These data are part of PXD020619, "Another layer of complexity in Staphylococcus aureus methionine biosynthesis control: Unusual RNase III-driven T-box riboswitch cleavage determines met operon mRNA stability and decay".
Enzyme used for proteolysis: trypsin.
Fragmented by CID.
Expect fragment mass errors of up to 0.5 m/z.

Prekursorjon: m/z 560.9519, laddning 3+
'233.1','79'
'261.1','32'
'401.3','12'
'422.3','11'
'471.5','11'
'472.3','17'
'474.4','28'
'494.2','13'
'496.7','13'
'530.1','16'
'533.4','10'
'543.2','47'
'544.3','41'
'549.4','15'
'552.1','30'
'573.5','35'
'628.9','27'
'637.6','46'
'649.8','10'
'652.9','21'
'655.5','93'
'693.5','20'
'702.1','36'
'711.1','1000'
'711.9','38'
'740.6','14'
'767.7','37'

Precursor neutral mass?
In daltons, 1679.834, from (m/z − 1.00728) × 3.

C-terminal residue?
Lysine, symbol K.

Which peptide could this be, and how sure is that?
FIFQSAEELGHGAFK
ID confidence: high, 99%

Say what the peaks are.
a2 at 233.1 | b2 at 261.1 | y13^3 at 474.4 | y11^2 at 573.5 | y12^2 at 637.6 | y13-H2O^2 at 702.1 | y13^2 at 711.1

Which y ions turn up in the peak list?
y11, y12 and y13.

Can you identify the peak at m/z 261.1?
That's b2 at m/z 261.1, in other words the first 2 residues (FI), charge 1+.

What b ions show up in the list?
b2.